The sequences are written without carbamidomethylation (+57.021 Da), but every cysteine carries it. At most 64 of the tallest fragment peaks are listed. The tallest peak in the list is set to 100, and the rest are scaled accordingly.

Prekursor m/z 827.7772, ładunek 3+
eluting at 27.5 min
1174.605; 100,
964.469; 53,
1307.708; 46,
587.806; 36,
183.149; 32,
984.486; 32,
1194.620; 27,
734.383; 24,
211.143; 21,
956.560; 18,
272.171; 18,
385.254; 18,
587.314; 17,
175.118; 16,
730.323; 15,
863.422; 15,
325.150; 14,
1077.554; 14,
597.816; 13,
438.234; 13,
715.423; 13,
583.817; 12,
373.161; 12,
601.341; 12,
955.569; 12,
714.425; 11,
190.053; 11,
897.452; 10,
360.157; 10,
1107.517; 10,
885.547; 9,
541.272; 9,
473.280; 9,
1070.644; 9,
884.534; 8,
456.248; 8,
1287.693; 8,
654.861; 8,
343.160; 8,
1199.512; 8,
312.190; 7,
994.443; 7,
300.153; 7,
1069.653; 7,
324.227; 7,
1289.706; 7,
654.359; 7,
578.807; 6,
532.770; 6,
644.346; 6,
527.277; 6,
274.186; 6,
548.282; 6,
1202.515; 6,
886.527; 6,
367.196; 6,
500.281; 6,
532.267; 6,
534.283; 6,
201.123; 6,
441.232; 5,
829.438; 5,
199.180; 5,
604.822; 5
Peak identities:
  175.118 y1
  272.171 y2
  385.254 y3
  500.281 y4
  587.314 y5
  734.383 y6
  863.422 y7
  964.469 y8
  1077.554 y9
  1174.605 y10
  587.806 y10^2
  1287.693 y11
  644.346 y11^2
  300.153 b3
  897.452 b8
  984.486 b9
  541.272 b10^2
  1194.620 b11
  597.816 b11^2
  1307.708 b12
  654.359 b12^2
  578.807 y10-H2O^2
  532.267 b10-H2O^2
  1289.706 b12-H2O
  183.149 int PI-CO
  211.143 int PI
  312.190 int PIT
  324.227 int PIL
  441.232 int PITE
  532.770 b10-H2O^2 M+1
  654.861 b12^2 M+1
Matches:
#1 (+42.01)-VTGNFKHASPILPITEFSDIPR (confident)
Calculated mass: 2480.3064 Da | Share of listed intensity explained: 66% | Observed mass: 2480.310 Da

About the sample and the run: Organism of origin: Homo sapiens. Recorded for this sample: run type: fraction series; strain: Jurkat; material: cell lysate; extract: ubiquitinated peptides (COFRADIC enrichment); method: Q Exactive. The peptides result from digestion with trypsin. Fragmentation mode: HCD.